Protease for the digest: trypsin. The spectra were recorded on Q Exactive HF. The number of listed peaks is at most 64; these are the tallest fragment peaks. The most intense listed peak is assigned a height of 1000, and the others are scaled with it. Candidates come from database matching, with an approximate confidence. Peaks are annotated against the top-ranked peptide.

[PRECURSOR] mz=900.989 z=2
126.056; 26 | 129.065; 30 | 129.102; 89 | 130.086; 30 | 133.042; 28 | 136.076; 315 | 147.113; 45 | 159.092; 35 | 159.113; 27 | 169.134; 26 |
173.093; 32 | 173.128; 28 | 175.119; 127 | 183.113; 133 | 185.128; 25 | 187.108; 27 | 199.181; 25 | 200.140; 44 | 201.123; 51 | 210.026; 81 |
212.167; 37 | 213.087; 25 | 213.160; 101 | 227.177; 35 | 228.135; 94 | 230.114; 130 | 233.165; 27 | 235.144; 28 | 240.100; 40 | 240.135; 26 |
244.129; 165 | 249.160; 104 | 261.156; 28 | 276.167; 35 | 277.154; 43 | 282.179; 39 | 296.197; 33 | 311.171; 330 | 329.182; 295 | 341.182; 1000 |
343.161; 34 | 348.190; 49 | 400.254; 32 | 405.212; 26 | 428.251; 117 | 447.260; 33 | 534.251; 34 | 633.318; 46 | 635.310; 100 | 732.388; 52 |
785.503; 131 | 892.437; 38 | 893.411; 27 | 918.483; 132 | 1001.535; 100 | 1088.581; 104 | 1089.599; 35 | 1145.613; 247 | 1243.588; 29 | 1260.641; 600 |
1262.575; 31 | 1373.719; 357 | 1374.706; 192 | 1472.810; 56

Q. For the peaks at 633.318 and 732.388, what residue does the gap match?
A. The residue matching the gap of 99.070 is valine (V), residue mass 99.068.

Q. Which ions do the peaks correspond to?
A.
* 175.119 = y1 +R
* 276.167 = y2 +T
* 405.212 = y3 +E
* 534.251 = y4 +E
* 633.318 = y5 +V
* 732.388 = y6 +V
* 918.483 = y8 +SV
* 1088.581 = y10 +GL
* 1145.613 = y11 +G
* 1260.641 = y12 +N[Deamidated]
* 1373.719 = y13 +L
* 1472.810 = y14 +V
* 201.123 = b2 +VT
* 329.182 = b3 +Q
* 428.251 = b4 +V
* 183.113 = b2-18
* 311.171 = b3-18
* 173.128 = a2
* 400.254 = a4
* 159.113 = SV-28 internal
* 187.108 = SV internal
* 200.140 = QV-28 internal
* 213.160 = VL internal
* 228.135 = QV internal
* 230.114 = TQ internal
* 343.161 = LN[Deamidated]GG internal

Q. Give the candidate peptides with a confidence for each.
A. VTQVLN[Deamidated]GGLSVVVEETR (prob. 99%)

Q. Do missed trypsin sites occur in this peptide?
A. None present.

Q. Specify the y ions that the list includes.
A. y1, y2, y3, y4, y5, y6, y8, y10, y11, y12, y13 and y14.

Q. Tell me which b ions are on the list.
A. b2, b3 and b4.

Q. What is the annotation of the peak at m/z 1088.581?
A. The signal at m/z 1088.581 corresponds to y10, namely the last 10 residues (GLSVVVEETR), charge 1+.